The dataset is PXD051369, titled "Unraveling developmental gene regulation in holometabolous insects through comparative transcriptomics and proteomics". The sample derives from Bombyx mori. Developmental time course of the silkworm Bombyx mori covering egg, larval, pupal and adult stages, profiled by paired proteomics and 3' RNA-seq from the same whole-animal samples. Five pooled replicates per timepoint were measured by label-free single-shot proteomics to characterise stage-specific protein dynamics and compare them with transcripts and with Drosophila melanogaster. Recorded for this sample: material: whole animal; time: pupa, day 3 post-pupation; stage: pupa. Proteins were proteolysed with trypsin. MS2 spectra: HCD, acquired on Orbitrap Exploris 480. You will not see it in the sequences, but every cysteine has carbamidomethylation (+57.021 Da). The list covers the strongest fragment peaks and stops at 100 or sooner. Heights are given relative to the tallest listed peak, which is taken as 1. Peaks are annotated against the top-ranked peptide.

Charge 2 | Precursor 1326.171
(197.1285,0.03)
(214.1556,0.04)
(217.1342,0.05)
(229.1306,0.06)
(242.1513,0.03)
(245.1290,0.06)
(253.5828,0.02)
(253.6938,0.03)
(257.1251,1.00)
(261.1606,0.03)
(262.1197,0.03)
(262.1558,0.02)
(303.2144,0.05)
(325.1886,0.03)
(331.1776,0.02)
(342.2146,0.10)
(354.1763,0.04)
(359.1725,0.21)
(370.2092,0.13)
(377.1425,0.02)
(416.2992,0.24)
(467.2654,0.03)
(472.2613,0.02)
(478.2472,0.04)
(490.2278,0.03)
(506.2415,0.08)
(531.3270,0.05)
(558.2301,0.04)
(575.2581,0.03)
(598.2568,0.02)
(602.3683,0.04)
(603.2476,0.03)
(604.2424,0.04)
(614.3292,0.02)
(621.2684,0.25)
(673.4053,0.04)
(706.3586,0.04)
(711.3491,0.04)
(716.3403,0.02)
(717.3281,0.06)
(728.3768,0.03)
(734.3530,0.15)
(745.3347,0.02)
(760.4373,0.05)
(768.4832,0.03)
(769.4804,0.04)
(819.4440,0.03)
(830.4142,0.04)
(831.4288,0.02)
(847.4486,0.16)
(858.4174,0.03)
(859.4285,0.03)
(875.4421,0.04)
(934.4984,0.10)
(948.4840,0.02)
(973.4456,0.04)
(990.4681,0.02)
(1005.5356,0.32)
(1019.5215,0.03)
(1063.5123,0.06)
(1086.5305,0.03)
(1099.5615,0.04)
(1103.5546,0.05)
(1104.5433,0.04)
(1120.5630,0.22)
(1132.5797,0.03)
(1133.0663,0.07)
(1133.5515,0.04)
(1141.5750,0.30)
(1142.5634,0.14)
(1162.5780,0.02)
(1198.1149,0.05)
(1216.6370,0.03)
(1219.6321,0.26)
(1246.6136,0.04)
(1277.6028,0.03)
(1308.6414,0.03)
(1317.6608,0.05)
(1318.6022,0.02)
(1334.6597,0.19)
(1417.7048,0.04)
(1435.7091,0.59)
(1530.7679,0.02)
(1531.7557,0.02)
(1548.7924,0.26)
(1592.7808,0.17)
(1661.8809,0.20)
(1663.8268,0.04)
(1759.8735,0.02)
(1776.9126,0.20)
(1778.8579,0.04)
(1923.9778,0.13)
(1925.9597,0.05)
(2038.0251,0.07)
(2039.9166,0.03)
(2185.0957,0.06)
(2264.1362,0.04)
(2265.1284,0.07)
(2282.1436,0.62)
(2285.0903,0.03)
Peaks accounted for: y2+ +KR (303.21) | y3+ +I (416.30) | y4+ +D (531.33) | y5+ +A (602.37) | y6+ +A (673.41) | y7+ +S (760.44) | y9+ +SS (934.50) | y10+ +A (1005.54) | y11+ +D (1120.56) | y12+ +V (1219.63) | y13+ +D (1334.66) | y14+ +T (1435.71) | y15+ +I (1548.79) | y16+ +L (1661.88) | y16++ (831.43) | y17+ +D (1776.91) | y18+ +F (1923.98) | y19+ +N (2038.03) | y19++ (1019.52) | y20+ +F (2185.10) | y21+ +P (2282.14) | y21++ (1141.58) | y22++ +I (1198.11) | b3+ +GAQ (257.13) | b4+ +I (370.21) | b5+ +P (467.27) | b6+ +F (614.33) | b7+ +N (728.38) | b8+ +F (875.44) | b9+ +D (990.47) | b10+ +L (1103.55) | b11+ +I (1216.64) | y14-H2O+ (1417.70) | y15-H2O+ (1530.77) | y17-NH3+ (1759.87) | y21-H2O+ (2264.14) | y21-NH3+ (2265.13) | y21-H2O++ (1132.58) | y21-NH3++ (1133.07) | b7-NH3+ (711.35) | b8-NH3+ (858.42) | b9-NH3+ (973.45) | b10-NH3+ (1086.53) | a3+ (229.13) | a4+ (342.21) | a8+ (847.45) | internal QI-CO (214.16) | internal PF-CO (217.13) | internal QI (242.15) | internal PF (245.13) | internal FN (262.12) | internal PFN (359.17) | internal NFDL (490.23) | internal PFNF (506.24) | internal PFNFD (621.27) | internal PFNFDL (734.35)
Best match: GAQIPFNFDLITDVDASSSAADIKR
ID confidence: very strong
Alternative assignments: nothing close
Theoretical neutral mass: 2650.3239 Da
Explained intensity: 81%
Order taken from the database: G1-Q3, K24-R25